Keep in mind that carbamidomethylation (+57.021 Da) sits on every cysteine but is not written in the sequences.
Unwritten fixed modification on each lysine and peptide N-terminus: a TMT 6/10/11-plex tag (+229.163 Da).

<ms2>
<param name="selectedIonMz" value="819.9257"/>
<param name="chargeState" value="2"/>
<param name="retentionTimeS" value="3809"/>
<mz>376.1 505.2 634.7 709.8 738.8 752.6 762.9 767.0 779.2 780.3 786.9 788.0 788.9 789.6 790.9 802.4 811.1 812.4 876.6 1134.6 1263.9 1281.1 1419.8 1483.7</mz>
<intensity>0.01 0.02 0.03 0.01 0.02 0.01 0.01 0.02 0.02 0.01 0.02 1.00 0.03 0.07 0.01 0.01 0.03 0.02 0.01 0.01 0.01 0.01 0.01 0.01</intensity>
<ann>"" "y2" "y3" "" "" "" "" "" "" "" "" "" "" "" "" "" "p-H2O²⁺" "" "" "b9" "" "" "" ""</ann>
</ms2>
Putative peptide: GGM[Oxidation]ANSIEEEK [90%]
Mods: oxidation on M3; Molecular formula: C62[13C]8H117N15[15N]2O25S; Monoisotopic mass: 1637.8336 Da; Error: +2.0 ppm; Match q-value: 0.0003; Residues whose order the peaks leave open: G1-E8, E10-K11

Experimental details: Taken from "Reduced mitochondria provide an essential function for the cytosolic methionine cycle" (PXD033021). Source species: Paratrimastix pyriformis. The proteins were cleaved with trypsin. Acquisition details: instrument Orbitrap Fusion, fragmentation CID. Fragment m/z values are accurate only to about 0.5.